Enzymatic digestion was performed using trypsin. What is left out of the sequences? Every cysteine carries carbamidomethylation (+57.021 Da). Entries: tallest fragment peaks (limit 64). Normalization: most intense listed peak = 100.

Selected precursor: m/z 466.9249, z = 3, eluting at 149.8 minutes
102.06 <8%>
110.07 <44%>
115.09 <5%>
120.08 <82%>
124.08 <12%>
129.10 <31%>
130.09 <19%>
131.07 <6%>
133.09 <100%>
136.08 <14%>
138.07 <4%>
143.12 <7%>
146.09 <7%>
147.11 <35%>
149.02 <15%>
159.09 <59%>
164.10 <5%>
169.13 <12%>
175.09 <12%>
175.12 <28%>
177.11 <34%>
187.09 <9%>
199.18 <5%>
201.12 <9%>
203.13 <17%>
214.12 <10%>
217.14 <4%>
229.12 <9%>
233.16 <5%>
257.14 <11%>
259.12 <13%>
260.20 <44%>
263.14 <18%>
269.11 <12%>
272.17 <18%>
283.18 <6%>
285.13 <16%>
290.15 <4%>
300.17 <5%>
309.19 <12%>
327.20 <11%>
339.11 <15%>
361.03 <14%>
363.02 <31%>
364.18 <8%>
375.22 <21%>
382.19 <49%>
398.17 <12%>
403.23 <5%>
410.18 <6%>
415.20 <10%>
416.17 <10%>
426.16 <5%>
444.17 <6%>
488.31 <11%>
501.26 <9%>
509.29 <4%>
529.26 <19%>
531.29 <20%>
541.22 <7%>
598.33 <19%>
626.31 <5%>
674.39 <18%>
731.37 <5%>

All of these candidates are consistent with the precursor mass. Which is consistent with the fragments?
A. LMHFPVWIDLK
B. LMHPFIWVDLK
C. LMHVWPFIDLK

Which one? A, LMHFPVWIDLK. Matched b and y ions: 9 for A, 6 for B and 6 for C.

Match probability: 0.99
Fragment assignments: 120.08 = imm. F, 159.09 = imm. W, 382.19 = b3, 260.20 = y2, 110.07 = imm. H, 147.11 = y1, 129.10 = y1-H2O, 375.22 = y3, 529.26 = b4, 130.09 = y1-NH3, 674.39 = y5, 488.31 = y4, 415.20 = WID internal, 501.26 = a4, 364.18 = b3-H2O, 626.31 = b5, 509.29 = y8++, 217.14 = a2